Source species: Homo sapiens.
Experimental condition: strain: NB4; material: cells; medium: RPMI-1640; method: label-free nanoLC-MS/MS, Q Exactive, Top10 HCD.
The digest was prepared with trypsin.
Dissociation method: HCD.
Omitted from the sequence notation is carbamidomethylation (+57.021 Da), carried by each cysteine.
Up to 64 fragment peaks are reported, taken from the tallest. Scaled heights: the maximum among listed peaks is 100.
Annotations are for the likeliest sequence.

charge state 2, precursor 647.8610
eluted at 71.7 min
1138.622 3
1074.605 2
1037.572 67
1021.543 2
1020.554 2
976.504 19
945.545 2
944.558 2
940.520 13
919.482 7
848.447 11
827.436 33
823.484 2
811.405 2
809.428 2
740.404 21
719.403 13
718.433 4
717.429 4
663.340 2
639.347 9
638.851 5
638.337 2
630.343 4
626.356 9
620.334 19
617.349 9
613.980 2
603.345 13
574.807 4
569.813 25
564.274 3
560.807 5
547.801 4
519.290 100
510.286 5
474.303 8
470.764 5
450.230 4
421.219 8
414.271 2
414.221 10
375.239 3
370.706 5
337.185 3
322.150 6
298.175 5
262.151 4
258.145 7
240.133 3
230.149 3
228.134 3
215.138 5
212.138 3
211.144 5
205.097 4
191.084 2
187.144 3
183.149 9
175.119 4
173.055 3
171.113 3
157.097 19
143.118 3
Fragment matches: b1 at 157.097, y1 at 175.119, internal PL-CO at 183.149, internal PL at 211.144, a2 at 230.149, b2-H2O at 240.133, b2 at 258.145, y2 at 262.151, internal PLS at 298.175, b3-H2O at 337.185, y6^2 at 370.706, y7^2 at 414.221, y8^2 at 470.764, y4 at 474.303, y9-H2O^2 at 510.286, y9^2 at 519.290, b10^2 at 560.807, internal PLSHE at 564.274, y10^2 at 569.813, y5 at 603.345, precursor-H2O^2 at 638.851, precursor-NH3^2 at 639.347, y6 at 740.404, y7-H2O at 809.428, y7 at 827.436, y8 at 940.520, y9-NH3 at 1020.554, y9 at 1037.572, y10 at 1138.622
Peptide call: [Carbamyl]-LTPLSHEVISR [0.99]
Error: +2.6 ppm
Matched intensity: 69%
Measured neutral mass: 1293.707 Da